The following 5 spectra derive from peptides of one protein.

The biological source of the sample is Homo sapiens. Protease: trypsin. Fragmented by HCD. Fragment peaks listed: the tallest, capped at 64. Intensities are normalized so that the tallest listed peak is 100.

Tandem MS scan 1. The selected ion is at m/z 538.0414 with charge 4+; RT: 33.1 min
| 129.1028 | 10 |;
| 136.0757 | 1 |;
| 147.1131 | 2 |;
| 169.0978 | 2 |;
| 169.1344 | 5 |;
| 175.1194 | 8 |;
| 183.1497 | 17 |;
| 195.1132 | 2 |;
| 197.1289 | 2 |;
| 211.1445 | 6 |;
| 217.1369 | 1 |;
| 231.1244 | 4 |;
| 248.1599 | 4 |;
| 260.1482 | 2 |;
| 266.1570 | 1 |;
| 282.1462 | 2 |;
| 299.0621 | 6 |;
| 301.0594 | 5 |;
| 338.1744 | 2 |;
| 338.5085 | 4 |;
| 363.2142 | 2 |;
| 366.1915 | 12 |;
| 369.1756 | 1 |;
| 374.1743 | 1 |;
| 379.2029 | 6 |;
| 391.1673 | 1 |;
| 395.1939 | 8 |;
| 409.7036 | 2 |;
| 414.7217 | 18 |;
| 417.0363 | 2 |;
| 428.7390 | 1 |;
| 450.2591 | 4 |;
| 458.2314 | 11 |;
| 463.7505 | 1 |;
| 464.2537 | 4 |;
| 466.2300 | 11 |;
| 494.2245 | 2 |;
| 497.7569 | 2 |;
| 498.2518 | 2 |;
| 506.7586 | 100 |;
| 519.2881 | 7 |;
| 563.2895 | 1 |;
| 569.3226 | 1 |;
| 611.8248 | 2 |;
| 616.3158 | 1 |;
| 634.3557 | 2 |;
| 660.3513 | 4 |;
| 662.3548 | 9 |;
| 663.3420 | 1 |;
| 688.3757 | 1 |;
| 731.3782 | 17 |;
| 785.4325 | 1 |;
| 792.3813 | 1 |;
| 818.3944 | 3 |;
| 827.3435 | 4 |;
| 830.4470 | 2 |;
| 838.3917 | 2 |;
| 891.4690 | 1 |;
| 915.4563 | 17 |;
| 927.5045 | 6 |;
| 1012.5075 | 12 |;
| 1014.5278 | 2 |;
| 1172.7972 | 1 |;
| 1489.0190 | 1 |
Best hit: KHPPAEAPVPIPPSPDTKDR
Probability: 0.99
Other possibilities: nothing close
Annotation: 175.1194 (y1); 519.2881 (y4); 260.1482 (y4^2+); 818.3944 (y7); 409.7036 (y7^2+); 915.4563 (y8); 458.2314 (y8^2+); 1012.5075 (y9); 506.7586 (y9^2+); 338.1744 (y9^3+); 563.2895 (y10^2+); 611.8248 (y11^2+); 266.1570 (b2); 363.2142 (b3); 660.3513 (b6); 731.3782 (b7); 366.1915 (b7^2+); 414.7217 (b8^2+); 927.5045 (b9); 464.2537 (b9^2+); 569.3226 (b11^2+); 616.3158 (y5-H2O); 497.7569 (y9-H2O^2+); 498.2518 (y9-NH3^2+); 169.0978 (internal PA); 169.1344 (internal PV-CO); 183.1497 (internal PI-CO); 195.1132 (internal PP); 197.1289 (internal PV); 211.1445 (internal PI); 282.1462 (internal PPS); 369.1756 (internal PAEA); 395.1939 (internal PPAE); 466.2300 (internal PPAEA); 494.2245 (internal PPSPD)

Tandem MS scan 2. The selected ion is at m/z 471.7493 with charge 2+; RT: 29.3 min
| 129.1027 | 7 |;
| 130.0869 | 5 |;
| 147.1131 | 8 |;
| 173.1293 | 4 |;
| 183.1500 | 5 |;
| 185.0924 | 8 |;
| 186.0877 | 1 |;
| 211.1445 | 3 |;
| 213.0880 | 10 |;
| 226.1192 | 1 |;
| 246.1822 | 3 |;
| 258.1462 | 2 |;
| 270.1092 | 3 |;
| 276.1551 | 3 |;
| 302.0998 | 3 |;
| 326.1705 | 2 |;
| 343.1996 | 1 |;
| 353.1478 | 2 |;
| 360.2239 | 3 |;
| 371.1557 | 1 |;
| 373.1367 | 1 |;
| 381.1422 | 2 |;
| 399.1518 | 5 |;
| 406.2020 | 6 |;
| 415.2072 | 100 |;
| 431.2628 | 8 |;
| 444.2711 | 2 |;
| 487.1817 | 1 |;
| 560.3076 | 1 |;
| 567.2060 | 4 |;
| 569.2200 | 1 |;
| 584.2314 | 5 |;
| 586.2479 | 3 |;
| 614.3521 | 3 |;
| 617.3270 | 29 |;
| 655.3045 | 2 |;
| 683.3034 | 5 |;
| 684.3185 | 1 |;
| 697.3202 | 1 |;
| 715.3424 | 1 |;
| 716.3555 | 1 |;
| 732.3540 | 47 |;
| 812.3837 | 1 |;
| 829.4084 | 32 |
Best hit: IPN(deam)GEANVK
Probability: 0.99
Other possibilities: nothing close
Annotation: 147.1131 (y1); 246.1822 (y2); 360.2239 (y3); 431.2628 (y4); 560.3076 (y5); 617.3270 (y6); 732.3540 (y7); 829.4084 (y8); 415.2072 (y8^2+); 211.1445 (b2); 326.1705 (b3); 697.3202 (b7); 129.1027 (y1-H2O); 130.0869 (y1-NH3); 343.1996 (y3-NH3); 812.3837 (y8-NH3); 406.2020 (y8-H2O^2+); 183.1500 (a2); 185.0924 (internal PN(deam)-CO); 186.0877 (internal AN); 213.0880 (internal PN(deam)); 270.1092 (internal PN(deam)G); 302.0998 (internal N(deam)GE); 373.1367 (internal N(deam)GEA); 399.1518 (internal PN(deam)GE); 584.2314 (internal PN(deam)GEAN)

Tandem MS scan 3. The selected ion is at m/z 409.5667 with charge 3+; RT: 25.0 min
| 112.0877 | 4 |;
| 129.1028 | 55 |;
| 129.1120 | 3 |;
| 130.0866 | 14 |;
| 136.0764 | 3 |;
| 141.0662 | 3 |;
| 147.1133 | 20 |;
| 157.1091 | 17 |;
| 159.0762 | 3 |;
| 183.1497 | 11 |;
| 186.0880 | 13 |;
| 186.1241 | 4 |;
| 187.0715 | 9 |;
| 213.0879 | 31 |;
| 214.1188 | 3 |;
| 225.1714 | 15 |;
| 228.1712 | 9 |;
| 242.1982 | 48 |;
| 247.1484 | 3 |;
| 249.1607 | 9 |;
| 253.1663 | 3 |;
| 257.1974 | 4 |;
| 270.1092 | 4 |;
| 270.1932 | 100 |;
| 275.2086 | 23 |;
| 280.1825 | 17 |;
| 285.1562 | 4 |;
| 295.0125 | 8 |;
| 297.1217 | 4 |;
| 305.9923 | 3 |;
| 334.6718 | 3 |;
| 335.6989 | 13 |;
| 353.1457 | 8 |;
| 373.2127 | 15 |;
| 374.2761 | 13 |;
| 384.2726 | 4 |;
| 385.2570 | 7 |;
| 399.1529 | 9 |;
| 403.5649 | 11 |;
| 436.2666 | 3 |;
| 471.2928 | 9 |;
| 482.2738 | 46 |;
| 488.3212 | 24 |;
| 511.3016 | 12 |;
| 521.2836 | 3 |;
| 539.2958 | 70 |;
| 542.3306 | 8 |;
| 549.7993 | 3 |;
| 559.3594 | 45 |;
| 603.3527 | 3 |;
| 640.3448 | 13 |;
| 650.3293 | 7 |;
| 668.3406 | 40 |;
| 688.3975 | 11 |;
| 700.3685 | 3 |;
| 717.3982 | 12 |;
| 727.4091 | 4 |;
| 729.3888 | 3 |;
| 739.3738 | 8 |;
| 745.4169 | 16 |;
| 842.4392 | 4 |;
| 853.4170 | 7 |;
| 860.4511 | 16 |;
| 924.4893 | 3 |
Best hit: RIPN(deam)GEANVKK
Probability: 0.99
Other possibilities: nothing close
Annotation: 147.1133 (y1); 275.2086 (y2); 374.2761 (y3); 488.3212 (y4); 559.3594 (y5); 280.1825 (y5^2+); 688.3975 (y6); 745.4169 (y7); 373.2127 (y7^2+); 860.4511 (y8); 270.1932 (b2); 482.2738 (b4); 539.2958 (b5); 668.3406 (b6); 334.6718 (b6^2+); 739.3738 (b7); 853.4170 (b8); 129.1028 (y1-H2O); 130.0866 (y1-NH3); 257.1974 (y2-H2O); 471.2928 (y4-NH3); 542.3306 (y5-NH3); 335.6989 (y6-H2O^2+); 727.4091 (y7-H2O); 842.4392 (y8-H2O); 253.1663 (b2-NH3); 521.2836 (b5-H2O); 650.3293 (b6-H2O); 129.1120 (a1); 242.1982 (a2); 511.3016 (a5); 640.3448 (a6); 403.5649 (precursor-H2O^3+); 159.0762 (internal GE-CO); 186.0880 (internal AN); 186.1241 (internal NV-CO); 187.0715 (internal GE); 213.0879 (internal PN(deam)); 214.1188 (internal NV); 228.1712 (internal VK); 270.1092 (internal PN(deam)G); 285.1562 (internal ANV); 399.1529 (internal PN(deam)GE); 112.0877 (Imm-R-NH3)

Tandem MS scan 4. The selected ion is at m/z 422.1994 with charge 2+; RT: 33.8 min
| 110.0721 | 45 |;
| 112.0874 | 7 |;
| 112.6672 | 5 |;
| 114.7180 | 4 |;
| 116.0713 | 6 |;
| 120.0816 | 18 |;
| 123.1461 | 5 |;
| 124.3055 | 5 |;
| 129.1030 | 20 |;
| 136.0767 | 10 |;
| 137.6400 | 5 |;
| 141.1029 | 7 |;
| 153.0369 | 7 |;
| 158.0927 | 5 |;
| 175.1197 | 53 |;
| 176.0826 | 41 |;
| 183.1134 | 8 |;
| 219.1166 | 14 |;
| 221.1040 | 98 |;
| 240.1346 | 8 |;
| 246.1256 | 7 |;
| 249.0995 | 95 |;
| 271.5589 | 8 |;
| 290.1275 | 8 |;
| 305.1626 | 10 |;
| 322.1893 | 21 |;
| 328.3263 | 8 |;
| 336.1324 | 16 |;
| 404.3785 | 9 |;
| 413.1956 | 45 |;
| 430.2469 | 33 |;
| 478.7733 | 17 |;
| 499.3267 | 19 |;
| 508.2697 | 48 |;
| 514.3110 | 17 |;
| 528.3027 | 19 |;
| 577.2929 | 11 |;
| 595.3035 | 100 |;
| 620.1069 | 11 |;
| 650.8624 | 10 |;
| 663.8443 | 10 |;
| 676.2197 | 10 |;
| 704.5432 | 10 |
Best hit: (pyro)-QHSWFR
Probability: 0.90
Other possibilities: nothing close
Annotation: 175.1197 (y1); 322.1893 (y2); 508.2697 (y3); 595.3035 (y4); 249.0995 (b2); 336.1324 (b3); 158.0927 (y1-NH3); 305.1626 (y2-NH3); 577.2929 (y4-H2O); 221.1040 (a2); 413.1956 (precursor-H2O^2+); 110.0721 (Imm-H); 112.0874 (Imm-R-NH3); 120.0816 (Imm-F)

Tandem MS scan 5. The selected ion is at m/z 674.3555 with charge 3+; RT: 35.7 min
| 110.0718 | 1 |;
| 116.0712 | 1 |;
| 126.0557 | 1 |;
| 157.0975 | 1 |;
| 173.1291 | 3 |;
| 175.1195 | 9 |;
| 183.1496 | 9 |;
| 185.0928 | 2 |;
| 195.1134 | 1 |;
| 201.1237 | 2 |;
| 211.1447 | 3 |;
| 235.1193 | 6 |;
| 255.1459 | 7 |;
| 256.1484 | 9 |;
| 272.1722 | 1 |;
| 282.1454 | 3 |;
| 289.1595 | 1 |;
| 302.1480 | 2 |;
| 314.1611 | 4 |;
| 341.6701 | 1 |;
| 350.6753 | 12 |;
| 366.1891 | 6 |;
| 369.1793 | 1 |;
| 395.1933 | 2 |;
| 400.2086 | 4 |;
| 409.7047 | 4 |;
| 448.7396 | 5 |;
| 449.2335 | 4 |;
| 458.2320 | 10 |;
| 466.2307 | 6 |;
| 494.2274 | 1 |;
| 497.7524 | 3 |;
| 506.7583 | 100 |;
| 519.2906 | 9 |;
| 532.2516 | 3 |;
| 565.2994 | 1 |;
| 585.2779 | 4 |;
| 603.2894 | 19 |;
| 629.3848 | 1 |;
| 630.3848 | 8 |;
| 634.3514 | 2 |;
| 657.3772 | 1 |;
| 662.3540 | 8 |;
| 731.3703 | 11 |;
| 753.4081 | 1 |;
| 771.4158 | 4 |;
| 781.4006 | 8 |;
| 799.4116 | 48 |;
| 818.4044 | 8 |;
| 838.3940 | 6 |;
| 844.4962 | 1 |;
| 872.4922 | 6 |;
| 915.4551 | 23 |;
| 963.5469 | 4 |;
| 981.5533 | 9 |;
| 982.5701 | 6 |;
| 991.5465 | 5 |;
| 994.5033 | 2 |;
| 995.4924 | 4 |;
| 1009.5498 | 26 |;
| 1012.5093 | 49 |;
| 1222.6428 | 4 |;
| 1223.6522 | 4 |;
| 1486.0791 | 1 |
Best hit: HPPAEAPVPIPPSPDTKDR
Probability: 0.99
Other possibilities: nothing close
Annotation: 175.1195 (y1); 519.2906 (y4); 731.3703 (y6); 366.1891 (y6^2+); 818.4044 (y7); 409.7047 (y7^2+); 915.4551 (y8); 458.2320 (y8^2+); 1012.5093 (y9); 506.7583 (y9^2+); 1222.6428 (y11); 235.1193 (b2); 532.2516 (b5); 603.2894 (b6); 302.1480 (b6^2+); 350.6753 (b7^2+); 799.4116 (b8); 400.2086 (b8^2+); 448.7396 (b9^2+); 1009.5498 (b10); 994.5033 (y9-H2O); 497.7524 (y9-H2O^2+); 314.1611 (b3-H2O); 585.2779 (b6-H2O); 341.6701 (b7-H2O^2+); 781.4006 (b8-H2O); 991.5465 (b10-H2O); 771.4158 (a8); 981.5533 (a10); 157.0975 (internal PS-CO); 183.1496 (internal PI-CO); 185.0928 (internal PS); 195.1134 (internal PP); 211.1447 (internal PI); 282.1454 (internal PPS); 369.1793 (internal PAEA); 395.1933 (internal PPAE); 466.2307 (internal PPAEA); 494.2274 (internal PPSPD); 565.2994 (internal PAEAPV); 110.0718 (Imm-H); 1223.6522 (y11 isotope)

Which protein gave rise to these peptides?
Serine/threonine-protein kinase STK11 (STK11, Q15831).

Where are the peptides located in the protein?
RIPNGEANVKK (87-97), IPNGEANVK (88-96), QHSWFR (305-310), KHPPAEAPVPIPPSPDTKDR (312-331), HPPAEAPVPIPPSPDTKDR (313-331).

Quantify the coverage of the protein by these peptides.
Sequence coverage is 9% (37 of 433 residues).